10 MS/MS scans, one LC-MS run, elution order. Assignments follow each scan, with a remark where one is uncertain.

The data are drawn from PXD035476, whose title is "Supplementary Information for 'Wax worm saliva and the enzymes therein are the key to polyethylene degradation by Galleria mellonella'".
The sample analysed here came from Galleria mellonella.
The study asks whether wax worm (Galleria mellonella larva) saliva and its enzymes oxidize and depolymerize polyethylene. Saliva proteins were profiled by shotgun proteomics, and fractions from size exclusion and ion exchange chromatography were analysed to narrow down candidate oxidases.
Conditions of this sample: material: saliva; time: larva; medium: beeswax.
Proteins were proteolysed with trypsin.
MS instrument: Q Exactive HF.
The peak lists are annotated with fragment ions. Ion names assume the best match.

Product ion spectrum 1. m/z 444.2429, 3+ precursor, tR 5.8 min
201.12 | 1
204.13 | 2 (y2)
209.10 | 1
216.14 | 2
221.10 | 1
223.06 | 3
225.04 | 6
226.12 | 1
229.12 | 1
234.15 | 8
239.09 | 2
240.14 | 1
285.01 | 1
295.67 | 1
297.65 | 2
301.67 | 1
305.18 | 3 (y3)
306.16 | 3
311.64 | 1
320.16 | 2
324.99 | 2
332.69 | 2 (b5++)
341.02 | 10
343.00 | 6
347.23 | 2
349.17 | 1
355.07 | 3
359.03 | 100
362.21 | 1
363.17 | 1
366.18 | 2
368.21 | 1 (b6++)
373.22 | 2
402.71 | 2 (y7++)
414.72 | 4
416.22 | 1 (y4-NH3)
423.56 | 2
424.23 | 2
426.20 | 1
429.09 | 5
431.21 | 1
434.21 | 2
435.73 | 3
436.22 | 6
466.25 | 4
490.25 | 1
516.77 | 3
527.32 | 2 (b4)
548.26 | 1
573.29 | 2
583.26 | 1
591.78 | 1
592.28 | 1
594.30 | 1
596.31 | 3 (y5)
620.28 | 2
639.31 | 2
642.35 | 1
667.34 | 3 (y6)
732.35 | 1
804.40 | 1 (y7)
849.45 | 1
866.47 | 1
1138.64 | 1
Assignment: KIVE(cam)HAYQTGK (confidence 20%) or K(cam)IVEHAYQTGK (confidence 15%)

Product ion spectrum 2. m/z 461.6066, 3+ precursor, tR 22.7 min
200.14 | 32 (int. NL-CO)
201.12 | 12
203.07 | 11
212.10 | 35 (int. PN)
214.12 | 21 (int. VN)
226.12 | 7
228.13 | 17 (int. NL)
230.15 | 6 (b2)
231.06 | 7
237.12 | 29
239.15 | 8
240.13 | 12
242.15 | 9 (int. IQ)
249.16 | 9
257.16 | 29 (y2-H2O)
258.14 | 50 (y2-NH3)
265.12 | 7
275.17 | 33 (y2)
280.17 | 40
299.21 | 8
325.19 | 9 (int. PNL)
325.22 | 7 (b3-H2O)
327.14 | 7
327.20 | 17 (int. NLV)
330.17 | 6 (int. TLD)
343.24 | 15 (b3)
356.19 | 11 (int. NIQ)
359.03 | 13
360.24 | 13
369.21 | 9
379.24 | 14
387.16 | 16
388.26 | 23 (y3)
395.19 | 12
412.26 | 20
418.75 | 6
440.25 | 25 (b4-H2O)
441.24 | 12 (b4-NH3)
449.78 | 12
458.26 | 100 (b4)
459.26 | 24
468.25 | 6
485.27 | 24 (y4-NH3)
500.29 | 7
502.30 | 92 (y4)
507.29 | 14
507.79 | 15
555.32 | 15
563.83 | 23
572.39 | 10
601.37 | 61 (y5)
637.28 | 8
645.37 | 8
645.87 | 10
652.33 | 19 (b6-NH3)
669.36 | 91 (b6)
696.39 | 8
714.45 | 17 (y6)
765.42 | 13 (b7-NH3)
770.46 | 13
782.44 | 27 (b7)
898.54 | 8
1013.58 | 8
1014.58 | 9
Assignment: KTLDPNLVNIQK (confidence 99%)
Modifications: none

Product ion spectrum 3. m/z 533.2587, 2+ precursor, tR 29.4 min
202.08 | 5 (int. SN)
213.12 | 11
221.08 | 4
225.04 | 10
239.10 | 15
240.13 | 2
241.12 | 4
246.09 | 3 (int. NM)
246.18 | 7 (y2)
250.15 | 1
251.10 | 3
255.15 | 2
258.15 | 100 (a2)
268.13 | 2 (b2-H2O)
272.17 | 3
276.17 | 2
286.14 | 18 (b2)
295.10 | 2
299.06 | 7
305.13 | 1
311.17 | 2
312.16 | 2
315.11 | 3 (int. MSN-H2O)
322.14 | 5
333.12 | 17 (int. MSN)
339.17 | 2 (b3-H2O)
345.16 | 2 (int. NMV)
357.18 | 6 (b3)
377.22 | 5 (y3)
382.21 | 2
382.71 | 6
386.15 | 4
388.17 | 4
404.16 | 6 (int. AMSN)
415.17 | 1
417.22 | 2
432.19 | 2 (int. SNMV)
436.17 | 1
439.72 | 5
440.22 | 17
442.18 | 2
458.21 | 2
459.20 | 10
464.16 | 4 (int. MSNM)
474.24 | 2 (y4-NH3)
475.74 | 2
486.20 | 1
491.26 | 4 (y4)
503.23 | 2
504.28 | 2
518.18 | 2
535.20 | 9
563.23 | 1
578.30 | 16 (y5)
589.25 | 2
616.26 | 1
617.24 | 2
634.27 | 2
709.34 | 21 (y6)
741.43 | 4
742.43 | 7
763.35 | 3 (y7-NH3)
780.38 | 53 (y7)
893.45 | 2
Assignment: D(cam)LAMSNMVK (confidence 45%) or (cam)-DLAMSNMVK (confidence 25%)

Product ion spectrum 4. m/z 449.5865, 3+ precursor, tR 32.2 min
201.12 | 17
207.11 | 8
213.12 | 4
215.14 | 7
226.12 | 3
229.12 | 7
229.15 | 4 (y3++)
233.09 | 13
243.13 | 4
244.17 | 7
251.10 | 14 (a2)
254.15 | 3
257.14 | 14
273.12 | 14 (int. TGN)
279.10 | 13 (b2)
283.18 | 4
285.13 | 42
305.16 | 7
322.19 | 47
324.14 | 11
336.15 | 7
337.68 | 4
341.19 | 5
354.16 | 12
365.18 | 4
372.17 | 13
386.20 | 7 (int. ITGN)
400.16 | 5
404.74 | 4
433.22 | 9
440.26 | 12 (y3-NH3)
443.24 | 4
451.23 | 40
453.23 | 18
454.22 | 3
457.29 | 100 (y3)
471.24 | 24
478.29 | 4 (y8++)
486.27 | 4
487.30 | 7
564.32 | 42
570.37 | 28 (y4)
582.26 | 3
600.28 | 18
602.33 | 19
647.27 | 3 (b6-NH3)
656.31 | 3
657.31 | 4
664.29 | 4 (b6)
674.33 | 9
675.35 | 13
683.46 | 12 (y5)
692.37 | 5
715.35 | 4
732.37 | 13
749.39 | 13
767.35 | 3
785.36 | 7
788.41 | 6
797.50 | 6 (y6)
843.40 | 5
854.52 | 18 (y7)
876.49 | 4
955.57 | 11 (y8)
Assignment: YDITGNLLPK(cam)R (confidence 70%)

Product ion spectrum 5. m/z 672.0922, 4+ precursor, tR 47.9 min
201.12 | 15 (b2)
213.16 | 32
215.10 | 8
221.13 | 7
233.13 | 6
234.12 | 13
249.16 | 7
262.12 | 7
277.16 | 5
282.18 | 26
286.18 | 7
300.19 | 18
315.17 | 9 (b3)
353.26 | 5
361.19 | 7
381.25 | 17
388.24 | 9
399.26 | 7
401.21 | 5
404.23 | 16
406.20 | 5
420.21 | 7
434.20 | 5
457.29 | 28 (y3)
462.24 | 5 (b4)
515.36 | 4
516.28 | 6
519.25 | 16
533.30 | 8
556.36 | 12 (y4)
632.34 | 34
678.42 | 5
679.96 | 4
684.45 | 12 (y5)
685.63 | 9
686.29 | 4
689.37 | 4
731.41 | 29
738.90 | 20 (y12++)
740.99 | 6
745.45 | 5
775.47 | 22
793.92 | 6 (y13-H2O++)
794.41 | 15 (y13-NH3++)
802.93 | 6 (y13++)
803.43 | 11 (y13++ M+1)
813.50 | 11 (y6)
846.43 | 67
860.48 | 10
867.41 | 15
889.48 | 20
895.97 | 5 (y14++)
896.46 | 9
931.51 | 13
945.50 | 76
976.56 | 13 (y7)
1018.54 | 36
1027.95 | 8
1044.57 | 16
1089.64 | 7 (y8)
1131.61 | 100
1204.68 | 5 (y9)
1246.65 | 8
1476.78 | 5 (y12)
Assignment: SINFVGNYWQSNADLYEKVPK(cam)R (confidence 70%)

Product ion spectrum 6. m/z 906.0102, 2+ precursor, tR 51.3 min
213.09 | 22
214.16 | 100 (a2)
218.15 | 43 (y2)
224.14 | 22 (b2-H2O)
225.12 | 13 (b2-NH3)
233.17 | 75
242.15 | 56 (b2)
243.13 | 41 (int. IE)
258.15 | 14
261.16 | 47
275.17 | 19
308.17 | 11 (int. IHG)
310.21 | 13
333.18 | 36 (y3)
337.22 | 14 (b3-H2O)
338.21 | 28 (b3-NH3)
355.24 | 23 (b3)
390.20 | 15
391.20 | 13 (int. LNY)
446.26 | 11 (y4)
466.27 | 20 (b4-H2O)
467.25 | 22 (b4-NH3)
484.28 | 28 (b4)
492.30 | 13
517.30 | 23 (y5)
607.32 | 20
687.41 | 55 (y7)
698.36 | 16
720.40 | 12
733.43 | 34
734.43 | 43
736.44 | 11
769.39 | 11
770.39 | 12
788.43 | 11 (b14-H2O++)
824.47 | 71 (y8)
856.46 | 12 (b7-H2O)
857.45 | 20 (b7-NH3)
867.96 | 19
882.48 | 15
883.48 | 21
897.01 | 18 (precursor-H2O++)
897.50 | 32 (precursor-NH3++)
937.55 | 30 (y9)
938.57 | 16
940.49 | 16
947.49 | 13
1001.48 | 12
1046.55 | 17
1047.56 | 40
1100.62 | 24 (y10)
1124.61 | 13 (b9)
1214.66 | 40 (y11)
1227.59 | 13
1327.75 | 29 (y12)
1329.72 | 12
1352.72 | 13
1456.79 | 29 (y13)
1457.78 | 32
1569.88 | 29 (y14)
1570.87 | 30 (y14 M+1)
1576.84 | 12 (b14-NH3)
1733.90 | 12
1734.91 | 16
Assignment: QIIELNYIHGLAIDAK (confidence 75%)

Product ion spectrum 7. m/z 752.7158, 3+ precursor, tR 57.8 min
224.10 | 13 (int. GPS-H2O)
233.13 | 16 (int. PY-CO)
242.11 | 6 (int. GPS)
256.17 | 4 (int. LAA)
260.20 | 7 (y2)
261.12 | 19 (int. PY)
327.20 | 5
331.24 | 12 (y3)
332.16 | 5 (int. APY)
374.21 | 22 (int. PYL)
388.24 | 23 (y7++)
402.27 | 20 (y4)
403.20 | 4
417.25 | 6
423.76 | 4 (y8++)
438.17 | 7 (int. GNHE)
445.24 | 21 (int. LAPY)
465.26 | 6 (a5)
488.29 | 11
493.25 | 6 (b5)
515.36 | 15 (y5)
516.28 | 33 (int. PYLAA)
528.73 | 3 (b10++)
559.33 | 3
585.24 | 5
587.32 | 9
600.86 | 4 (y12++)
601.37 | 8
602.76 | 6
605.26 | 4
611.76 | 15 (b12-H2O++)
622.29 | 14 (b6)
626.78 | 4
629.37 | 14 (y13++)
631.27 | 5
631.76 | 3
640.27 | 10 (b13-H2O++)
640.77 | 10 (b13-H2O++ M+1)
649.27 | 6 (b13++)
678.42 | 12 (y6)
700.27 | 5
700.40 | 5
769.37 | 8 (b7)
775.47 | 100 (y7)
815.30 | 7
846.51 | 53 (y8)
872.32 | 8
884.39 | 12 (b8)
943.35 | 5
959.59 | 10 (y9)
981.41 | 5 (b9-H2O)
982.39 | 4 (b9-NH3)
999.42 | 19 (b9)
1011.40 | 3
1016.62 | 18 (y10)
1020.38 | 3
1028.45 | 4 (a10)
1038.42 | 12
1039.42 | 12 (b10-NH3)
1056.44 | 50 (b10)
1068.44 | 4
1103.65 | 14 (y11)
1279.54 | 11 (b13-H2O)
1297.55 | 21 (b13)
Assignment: AIGNHEFDDGPSGLAPYLAALK (confidence 99%)
Modifications: none

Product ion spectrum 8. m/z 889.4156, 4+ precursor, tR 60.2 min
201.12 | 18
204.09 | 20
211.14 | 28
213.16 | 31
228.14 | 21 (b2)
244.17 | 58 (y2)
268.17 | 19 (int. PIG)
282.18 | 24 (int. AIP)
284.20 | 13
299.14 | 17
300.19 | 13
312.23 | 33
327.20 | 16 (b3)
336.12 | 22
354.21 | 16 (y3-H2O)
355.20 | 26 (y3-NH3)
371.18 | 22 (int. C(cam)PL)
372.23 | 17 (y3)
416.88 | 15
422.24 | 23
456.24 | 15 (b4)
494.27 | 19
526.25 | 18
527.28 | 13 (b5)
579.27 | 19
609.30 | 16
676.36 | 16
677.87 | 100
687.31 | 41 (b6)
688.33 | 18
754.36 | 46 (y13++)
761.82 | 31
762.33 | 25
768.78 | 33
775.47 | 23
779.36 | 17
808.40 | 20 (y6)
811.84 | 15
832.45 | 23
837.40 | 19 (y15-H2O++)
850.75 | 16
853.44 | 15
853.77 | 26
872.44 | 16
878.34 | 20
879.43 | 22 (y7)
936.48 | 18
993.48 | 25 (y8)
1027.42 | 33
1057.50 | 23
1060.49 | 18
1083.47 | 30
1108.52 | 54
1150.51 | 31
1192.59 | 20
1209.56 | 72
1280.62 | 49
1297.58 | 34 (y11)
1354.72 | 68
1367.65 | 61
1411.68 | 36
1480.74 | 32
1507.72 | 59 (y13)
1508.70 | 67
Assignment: QVVEAC(cam)PLC(cam)PNNC(cam)FATAIPIGSC(cam)NAC(cam)YLQPK with an M+2 precursor (confidence 85%)
Modifications: carbamidomethylation on C6, carbamidomethylation on C9, carbamidomethylation on C13, carbamidomethylation on C23 and carbamidomethylation on C26

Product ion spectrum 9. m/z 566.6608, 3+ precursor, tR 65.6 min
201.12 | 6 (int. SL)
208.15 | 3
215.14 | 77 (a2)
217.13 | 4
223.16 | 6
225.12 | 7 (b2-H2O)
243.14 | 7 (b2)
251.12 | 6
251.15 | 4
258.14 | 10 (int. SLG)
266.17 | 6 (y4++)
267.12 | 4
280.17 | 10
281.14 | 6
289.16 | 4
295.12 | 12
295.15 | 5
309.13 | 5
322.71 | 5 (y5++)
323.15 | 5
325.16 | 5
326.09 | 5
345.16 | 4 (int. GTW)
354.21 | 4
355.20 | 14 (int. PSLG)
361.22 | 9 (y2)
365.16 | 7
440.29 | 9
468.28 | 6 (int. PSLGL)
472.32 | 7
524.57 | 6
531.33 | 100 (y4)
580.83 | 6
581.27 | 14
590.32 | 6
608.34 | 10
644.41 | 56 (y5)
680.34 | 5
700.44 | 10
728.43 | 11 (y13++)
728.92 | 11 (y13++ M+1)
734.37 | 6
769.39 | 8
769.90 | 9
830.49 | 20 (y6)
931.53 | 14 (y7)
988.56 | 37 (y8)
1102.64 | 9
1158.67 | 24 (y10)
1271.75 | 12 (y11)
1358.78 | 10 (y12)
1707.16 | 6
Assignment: EIPSLGLGTWLGLK(cm)R (confidence 75%)

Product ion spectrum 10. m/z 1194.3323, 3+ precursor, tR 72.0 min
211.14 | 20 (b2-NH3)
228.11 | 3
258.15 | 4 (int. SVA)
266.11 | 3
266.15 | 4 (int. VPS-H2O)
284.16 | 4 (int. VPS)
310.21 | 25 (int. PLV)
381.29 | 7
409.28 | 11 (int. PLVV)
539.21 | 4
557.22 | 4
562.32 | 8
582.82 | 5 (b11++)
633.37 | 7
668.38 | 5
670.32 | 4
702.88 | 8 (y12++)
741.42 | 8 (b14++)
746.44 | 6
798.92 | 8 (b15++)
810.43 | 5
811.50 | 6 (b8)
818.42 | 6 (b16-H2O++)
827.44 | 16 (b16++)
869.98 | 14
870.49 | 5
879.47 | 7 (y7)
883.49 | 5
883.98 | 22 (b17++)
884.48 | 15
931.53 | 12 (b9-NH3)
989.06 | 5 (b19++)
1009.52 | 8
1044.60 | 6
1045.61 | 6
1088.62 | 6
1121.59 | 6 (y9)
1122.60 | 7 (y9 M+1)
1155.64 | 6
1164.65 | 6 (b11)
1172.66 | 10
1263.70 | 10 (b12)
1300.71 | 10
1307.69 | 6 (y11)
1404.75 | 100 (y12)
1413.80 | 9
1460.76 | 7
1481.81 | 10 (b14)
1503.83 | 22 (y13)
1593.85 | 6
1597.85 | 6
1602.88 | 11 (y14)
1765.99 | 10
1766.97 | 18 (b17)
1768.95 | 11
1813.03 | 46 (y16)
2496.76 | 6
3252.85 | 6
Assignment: KVLGNSLVHESVAFN(deam)GIPLVVPSVLEQYQTALR with an M+2 precursor (confidence 90%)
Modifications: deamidation on N15